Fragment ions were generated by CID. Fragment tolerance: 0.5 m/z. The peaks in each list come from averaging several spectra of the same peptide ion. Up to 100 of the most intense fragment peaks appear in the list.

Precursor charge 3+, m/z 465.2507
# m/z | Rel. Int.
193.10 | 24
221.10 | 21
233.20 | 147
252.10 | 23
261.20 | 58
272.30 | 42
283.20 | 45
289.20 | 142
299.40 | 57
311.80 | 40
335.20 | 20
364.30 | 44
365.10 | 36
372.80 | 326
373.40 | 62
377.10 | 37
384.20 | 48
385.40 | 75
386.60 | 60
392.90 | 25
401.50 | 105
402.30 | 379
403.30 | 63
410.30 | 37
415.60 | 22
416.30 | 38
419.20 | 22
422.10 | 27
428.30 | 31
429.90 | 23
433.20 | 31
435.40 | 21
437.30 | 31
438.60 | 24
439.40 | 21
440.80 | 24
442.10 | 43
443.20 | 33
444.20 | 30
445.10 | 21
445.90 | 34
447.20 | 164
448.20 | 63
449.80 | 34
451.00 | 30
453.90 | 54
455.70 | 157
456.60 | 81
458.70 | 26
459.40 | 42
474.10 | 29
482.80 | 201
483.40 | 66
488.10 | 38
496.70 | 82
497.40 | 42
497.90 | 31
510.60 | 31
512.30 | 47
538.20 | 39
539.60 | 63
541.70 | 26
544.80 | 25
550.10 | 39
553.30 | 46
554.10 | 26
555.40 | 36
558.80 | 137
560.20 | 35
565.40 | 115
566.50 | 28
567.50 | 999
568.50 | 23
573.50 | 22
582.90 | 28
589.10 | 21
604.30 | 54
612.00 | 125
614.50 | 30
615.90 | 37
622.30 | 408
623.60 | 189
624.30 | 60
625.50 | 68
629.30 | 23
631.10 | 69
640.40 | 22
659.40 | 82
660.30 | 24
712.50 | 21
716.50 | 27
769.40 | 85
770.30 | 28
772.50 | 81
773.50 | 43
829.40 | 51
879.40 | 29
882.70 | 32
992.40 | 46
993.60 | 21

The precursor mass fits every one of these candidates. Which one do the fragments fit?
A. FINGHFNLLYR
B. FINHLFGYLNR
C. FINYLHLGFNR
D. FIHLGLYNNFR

It's B: FINHLFGYLNR. Per candidate, the matched b and y ions number 7 for A, 23 for B, 9 for C and 6 for D.

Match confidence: firm, 99%
Ions assigned: y2 = 289.20; y3 = 402.30; y4 = 565.40; y5 = 622.30; y6 = 769.40; y9++ = 567.50; b2 = 261.20; b4 = 512.30; b6 = 772.50; b7 = 829.40; b8++ = 496.70; a2 = 233.20; y3 isotope = 403.30; y4 isotope = 566.50; y6 isotope = 770.30; b6 isotope = 773.50